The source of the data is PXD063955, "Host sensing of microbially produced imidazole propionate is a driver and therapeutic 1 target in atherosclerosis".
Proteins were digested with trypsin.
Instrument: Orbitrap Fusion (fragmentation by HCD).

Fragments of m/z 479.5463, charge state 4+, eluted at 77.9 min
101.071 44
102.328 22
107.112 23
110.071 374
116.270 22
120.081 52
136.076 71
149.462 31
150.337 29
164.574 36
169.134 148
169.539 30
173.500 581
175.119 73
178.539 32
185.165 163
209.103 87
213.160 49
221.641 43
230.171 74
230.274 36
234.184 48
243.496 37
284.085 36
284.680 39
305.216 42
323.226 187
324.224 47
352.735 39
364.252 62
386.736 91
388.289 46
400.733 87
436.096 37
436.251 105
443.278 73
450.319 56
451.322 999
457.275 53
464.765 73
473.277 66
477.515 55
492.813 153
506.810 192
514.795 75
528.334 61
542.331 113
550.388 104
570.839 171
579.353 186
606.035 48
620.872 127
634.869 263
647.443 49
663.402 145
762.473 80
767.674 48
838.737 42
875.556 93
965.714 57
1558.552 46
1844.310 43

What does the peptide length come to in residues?
A total of 13 residues.

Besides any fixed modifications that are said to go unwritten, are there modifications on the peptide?
Yes, specifically a TMTpro tag on the N-terminus and a TMTpro tag on K13.

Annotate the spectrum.
y1 +K[+304.2071]: 451.322
y2 +V: 550.388
y3 +P: 647.443
y3²⁺: 324.224
b5: 762.473
b6 +I: 875.556
b7²⁺ +H: 506.810
b8²⁺ +A: 542.331
b9²⁺ +G: 570.839
b10²⁺ +Q: 634.869
Imm-Q: 101.071
Imm-H: 110.071
whole tag: 305.216

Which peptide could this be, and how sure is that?
#1 [+304.2071]-VLSGTIHAGQPVK[+304.2071] (confidence 99%)

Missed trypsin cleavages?
Zero.

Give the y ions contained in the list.
y1, y2 and y3.

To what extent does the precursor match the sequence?
Compared with the calculated m/z (479.5460), the error amounts to +0.7 ppm.